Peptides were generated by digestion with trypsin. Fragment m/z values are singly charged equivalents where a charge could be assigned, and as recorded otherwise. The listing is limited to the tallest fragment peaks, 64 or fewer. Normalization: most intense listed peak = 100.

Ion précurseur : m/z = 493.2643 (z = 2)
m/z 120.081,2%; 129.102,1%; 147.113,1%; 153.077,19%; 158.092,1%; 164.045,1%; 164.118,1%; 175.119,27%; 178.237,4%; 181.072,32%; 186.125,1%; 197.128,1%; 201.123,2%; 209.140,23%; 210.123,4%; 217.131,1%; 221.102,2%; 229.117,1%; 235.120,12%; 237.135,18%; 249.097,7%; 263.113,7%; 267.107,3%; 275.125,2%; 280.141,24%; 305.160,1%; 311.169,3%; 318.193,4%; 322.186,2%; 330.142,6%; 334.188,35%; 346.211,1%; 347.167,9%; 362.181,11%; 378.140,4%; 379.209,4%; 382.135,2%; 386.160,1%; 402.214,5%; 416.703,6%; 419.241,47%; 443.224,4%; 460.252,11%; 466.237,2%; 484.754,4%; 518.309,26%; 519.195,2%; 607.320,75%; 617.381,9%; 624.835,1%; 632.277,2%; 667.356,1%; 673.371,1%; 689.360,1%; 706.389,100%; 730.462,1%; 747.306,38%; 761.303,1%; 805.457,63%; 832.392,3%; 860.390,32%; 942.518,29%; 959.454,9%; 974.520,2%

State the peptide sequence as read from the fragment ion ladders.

For the precursor at m/z 493.2643 in charge state 2+, the neutral mass is 984.514 Da.

The y series is read from the C-terminus and starts from water plus a proton (19.018):
y1 175.119: +156.101 = R
y3 347.167: +172.048 = a gap that fits D + G (order open)
y4 460.252: +113.085 = L/I
y5 607.320: +147.068 = F
y6 706.389: +99.069 = V
y7 805.457: +99.068 = V
Final y -> MH+: 180.06 = H with the terminal +43.01

Start at 1.007 (a proton) and follow the b series from the N-terminus:
b1 181.072: +180.065 = H with the terminal +43.01
b2 280.141: +99.069 = V
b3 379.209: +99.068 = V

These steps get as far as (carb)-HVVFL<172.048>R, leaving the gaps open. L = Leu or Ile.

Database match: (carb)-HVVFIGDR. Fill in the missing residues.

GD weighs 172.048, for the gap of 172.048.
The peptide's calculated mass is 984.514 Da.

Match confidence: 0.85
Fragment assignments: 120.081 -> imm(F) | 153.077 -> a1 | 158.092 -> y1-NH3 | 175.119 -> y1 | 181.072 -> b1 | 280.141 -> b2 | 330.142 -> y3-NH3 | 346.211 -> int(VVF) | 347.167 -> y3 | 379.209 -> b3 | 443.224 -> y4-NH3 | 460.252 -> y4 | 484.754 -> parent-NH3(2+) | 607.320 -> y5 | 689.360 -> y6-NH3 | 706.389 -> y6 | 805.457 -> y7